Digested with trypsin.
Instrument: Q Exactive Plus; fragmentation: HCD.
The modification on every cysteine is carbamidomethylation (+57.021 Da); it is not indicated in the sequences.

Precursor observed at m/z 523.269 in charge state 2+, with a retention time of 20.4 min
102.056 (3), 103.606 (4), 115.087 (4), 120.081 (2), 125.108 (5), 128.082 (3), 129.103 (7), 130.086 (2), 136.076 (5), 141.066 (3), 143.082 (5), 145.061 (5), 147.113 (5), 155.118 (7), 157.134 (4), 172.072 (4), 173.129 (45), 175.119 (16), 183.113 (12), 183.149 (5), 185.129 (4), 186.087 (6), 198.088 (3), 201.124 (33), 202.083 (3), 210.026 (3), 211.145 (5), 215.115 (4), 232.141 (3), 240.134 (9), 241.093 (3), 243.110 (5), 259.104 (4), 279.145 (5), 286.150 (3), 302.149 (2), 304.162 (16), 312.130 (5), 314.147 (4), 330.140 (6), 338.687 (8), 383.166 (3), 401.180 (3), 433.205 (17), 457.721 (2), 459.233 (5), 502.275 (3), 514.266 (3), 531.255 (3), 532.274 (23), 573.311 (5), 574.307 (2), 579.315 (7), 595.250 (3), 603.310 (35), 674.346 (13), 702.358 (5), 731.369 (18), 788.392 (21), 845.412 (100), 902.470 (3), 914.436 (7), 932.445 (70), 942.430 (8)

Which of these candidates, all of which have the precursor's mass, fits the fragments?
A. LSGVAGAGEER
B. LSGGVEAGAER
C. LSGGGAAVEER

The answer is C, LSGGGAAVEER.

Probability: 99%
Assignments: y1 = 175.12, y2 = 304.16, y3 = 433.21, y4 = 532.27, y5 = 603.31, y6 = 674.35, y7 = 731.37, y8 = 788.39, y9 = 845.41, y10 = 932.45, b2 = 201.12, b7 = 514.27, y2-H2O = 286.15, y10-H2O = 914.44, y10-H2O^2 = 457.72, b2-H2O = 183.11, b3-H2O = 240.13, a2 = 173.13, int AA-CO = 115.09, int AA = 143.08, int SG = 145.06, int GGG = 172.07, int GGA = 186.09, int SGG = 202.08, int GGGA = 243.11, int SGGG = 259.10, immonium E = 102.06